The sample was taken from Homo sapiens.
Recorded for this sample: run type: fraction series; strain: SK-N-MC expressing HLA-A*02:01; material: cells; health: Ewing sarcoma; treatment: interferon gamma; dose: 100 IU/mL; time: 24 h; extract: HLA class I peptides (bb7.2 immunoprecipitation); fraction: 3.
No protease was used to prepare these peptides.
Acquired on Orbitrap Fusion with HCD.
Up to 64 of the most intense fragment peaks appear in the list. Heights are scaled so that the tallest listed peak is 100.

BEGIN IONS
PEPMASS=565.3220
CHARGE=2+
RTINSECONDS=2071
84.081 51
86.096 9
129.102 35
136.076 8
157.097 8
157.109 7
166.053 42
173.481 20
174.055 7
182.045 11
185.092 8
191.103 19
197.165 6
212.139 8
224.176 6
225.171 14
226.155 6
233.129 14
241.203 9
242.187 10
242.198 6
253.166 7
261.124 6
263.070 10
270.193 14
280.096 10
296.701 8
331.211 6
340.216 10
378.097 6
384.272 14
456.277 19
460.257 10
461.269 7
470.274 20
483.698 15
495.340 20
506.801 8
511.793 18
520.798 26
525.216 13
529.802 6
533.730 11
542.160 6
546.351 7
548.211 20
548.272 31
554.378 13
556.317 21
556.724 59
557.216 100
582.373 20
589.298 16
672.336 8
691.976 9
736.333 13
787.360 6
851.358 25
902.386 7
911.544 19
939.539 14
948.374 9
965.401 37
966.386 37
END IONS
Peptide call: RLPKSPPYTA, almost certain
Molecular formula: C52H84N14O14
Mass error: +0.3 ppm
Share of listed intensity explained: 33%
Bonds covered: 6 of 9
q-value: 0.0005
Source protein: Eukaryotic translation initiation factor 4B (EIF4B, P23588)
Neutral mass: 1128.629 Da
Residues whose order the peaks leave open: R1-L2, P3-K4, P7-Y8
Fragment matches:
84.08 imm K-NH3
548.27 y5
520.80 b9(2+)
556.32 p-H2O(2+)
582.37 b5
495.34 b4
470.27 b8(2+)
191.10 y2
911.54 a8
511.79 b9-H2O(2+)
270.19 b2
939.54 b8
554.38 a5
340.22 b6(2+)
86.10 imm L/I
136.08 imm Y
461.27 b8-H2O(2+)
253.17 b2-NH3
242.20 a2
331.21 b6-H2O(2+)